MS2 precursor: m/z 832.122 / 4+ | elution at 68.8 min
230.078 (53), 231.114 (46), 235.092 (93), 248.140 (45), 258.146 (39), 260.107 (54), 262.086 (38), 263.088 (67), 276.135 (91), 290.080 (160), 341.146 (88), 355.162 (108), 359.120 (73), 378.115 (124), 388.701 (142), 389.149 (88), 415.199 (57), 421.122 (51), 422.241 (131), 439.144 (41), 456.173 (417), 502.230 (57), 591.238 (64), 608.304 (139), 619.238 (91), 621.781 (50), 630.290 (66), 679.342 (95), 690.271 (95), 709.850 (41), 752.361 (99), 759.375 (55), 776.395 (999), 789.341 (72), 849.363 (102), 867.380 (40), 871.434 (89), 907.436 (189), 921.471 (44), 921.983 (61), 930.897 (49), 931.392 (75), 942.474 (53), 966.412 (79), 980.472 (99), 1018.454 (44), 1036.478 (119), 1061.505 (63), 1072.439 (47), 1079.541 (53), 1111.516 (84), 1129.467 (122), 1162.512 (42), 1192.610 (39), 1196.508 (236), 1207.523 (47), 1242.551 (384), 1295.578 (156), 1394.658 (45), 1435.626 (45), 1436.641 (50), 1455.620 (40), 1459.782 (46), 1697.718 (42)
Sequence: MMDIDSEHLGIPDQDYAVVC(+57.02)EMPAGEFQK
Match confidence: 99%
Mods: carbamidomethylation on C20 | Calculated mass: 3324.4447 Da | Explained intensity: 78% | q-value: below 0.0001 | Observed mass: 3324.459 Da | Order not shown by the fragments: I4-L9, P12-D15, G25-E26, F27-K29
Fragment ions: 422.241 [y3], 608.304 [y5], 679.342 [y6], 776.395 [y7], 388.701 [y7^2+], 907.436 [y8], 1036.478 [y9], 1196.508 [y10], 1295.578 [y11], 1394.658 [y12], 263.088 [b2], 378.115 [b3], 1072.439 [b9], 1129.467 [b10], 1242.551 [b11], 621.781 [b11^2+], 1697.718 [b15], 849.363 [b15^2+], 930.897 [b16^2+], 966.412 [b17^2+], 258.146 [y2-NH3], 759.375 [y7-NH3], 235.092 [a2], 248.140 [FQ-CO internal], 260.107 [VC(+57.02) internal], 262.086 [C(+57.02)E-CO internal], 276.135 [FQ internal], 290.080 [C(+57.02)E internal], 341.146 [PDQ internal], 355.162 [PAGE internal], 359.120 [DQD internal], 389.149 [VC(+57.02)E internal], 421.122 [C(+57.02)EM internal], 456.173 [PDQD internal], 502.230 [PAGEF internal], 619.238 [PDQDY internal], 630.290 [PAGEFQ internal], 690.271 [PDQDYA internal], 931.392 [b16^2+ 13C]

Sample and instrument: Proteins were subjected to digestion with trypsin. These are HCD spectra.